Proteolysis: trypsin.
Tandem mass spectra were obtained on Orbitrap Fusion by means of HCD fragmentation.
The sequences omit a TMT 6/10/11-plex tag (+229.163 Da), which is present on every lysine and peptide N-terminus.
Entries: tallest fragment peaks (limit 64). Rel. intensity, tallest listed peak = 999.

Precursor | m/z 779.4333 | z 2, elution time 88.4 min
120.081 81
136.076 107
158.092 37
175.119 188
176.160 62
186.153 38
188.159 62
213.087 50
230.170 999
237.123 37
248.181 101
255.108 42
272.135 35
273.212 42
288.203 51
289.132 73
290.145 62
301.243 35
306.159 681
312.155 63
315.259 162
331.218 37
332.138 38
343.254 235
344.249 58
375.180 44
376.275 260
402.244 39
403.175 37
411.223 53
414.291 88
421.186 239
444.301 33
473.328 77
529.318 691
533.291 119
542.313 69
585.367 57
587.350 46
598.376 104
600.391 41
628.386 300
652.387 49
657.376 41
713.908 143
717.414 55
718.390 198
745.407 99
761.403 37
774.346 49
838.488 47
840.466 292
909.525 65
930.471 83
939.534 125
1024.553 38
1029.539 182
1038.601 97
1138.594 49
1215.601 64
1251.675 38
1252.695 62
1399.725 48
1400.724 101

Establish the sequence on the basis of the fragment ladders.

The neutral mass is 1556.852 Da for the 2+ precursor at m/z 779.4333.

We read the y series from the C-terminus, starting from water plus a proton (19.018):
y2 306.159: +287.141 = possibly M + R, or T + W (order not shown)
y3 421.186: +115.027 = D
y 718.390: +297.204 = a stretch of undetermined residues
y 930.471: +212.081 = possibly D + P (order not shown)
y 1029.539: +99.068 = V
y 1215.601: +186.062 = possibly W, or A + D, or E + G (order not shown)
Last y ion to MH+: 342.26 = L/I with the terminal +229.16

For the b series, read from the N-terminus and start from a proton (1.007):
b1 343.254: +342.247 = L/I with the terminal +229.16
b2 414.291: +71.037 = A
b3 529.318: +115.027 = D
b4 628.386: +99.068 = V
b6 840.466: +212.080 = possibly D + P (order not shown)
b7 939.534: +99.068 = V
b8 1038.601: +99.067 = V
b10 1252.695: +214.094 = possibly D + V (order not shown)
Final b -> MH+ less water: 287.15 = possibly M + R (order not shown)

Given the precursor mass, the b ion at 1038.601 and the y ion at 421.186 break bonds that are 99.08 apart: V

Combined: LADV[gap 212.080]VVVD[gap 287.141]. These steps give only the mass of each gap. Any L could be I.

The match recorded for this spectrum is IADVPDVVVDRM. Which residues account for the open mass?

212.080: PD, 212.080 by calculation
287.141: RM, 287.142 by calculation
Whole peptide: calculated 1556.844 Da, measured 1556.852.

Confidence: fairly high
Annotated peaks: y2 (306.159), y3 (421.186), y6 (718.390), y8 (930.471), y9 (1029.539), y11 (1215.601), b1 (343.254), b2 (414.291), b3 (529.318), b4 (628.386), b6 (840.466), b7 (939.534), b8 (1038.601), b10 (1252.695), y2-NH3 (289.132), y3-H2O (403.175), a1 (315.259), a4 (600.391), internal-PD (213.087), internal-DR (272.135), internal-DVP (312.155), internal-VPDV (411.223), intact tag (230.170)